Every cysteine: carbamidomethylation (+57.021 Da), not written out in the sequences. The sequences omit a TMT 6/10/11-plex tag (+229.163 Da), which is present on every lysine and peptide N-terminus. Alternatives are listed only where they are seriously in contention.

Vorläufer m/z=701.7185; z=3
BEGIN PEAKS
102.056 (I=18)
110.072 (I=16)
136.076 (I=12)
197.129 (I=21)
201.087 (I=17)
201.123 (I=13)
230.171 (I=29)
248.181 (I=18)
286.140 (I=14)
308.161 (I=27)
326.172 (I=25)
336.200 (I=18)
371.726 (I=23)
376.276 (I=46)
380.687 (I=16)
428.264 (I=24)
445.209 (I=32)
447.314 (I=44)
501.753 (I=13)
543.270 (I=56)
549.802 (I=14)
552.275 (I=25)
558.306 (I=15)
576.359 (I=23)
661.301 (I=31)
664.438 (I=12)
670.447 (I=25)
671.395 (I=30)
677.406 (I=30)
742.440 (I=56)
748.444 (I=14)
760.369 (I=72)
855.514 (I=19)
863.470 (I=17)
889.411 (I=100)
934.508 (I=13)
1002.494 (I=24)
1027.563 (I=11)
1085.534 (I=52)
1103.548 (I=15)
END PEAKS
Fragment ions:
* 376.28 = y(1)
* 447.31 = y(2)
* 576.36 = y(3)
* 677.41 = y(4)
* 748.44 = y(5)
* 863.47 = y(6)
* 934.51 = y(7)
* 558.31 = b(3)
* 671.40 = b(4)
* 742.44 = b(5)
* 855.51 = b(6)
* 1027.56 = b(8)
* 286.14 = internal-LGN[+0.9840]
* 102.06 = immonium E
* 230.17 = cleaved tag
What it could be:
1. EAQLALGN[+0.9840]AAADATEAK - very strong, 98%
Error: +3.6 ppm | Measured neutral mass: 2102.134 Da | Order taken from the database: E1-Q3, G7-N8

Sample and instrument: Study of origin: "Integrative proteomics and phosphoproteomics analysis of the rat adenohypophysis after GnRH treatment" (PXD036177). organism=Rattus norvegicus. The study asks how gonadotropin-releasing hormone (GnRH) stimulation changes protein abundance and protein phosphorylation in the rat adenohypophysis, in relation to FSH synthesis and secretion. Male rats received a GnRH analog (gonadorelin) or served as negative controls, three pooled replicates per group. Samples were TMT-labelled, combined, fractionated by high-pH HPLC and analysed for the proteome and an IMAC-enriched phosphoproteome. Conditions of this sample: material: adenohypophysis; multiplexed conditions: negative control and GnRH (gonadorelin) treated. Proteolysis: trypsin. These are HCD spectra acquired on Q Exactive HF.